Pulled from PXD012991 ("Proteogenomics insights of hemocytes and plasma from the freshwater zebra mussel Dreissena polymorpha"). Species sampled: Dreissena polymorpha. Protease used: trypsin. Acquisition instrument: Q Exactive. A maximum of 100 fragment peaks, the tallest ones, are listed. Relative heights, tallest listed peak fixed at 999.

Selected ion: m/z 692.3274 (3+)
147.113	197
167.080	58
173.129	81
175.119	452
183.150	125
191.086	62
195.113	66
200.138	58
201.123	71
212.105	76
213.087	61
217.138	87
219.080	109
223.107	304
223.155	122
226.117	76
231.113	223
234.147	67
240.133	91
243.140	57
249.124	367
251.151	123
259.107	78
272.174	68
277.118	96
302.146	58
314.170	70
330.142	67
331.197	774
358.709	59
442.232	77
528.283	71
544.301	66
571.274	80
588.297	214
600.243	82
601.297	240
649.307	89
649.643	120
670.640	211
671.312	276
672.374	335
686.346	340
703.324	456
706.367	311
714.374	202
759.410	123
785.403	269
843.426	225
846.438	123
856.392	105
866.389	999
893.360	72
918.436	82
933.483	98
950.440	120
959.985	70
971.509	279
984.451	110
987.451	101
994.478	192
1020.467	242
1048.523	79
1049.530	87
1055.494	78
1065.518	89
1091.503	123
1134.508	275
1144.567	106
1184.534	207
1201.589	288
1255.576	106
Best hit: M(ox)ADC(cam)GIPIGPNSSSPANSKR
Est. probability: 0.90
Elemental formula: C83H139N27O31S2; Calculated monoisotopic mass: 2073.9572 Da; Error: +1.5 ppm; Neutral mass: 2073.960 Da
Ion assignments:
| m/z | ion |
|---|---|
| 175.119 | y1 |
| 672.374 | y6 |
| 706.367 | y14^2 |
| 1201.589 | y12 |
| 601.297 | y12^2 |
| 846.438 | y8 |
| 759.410 | y7 |
| 219.080 | b2 |
| 1144.567 | y11 |
| 933.483 | y9 |
| 600.243 | b6-CH4SO |
| 191.086 | a2 |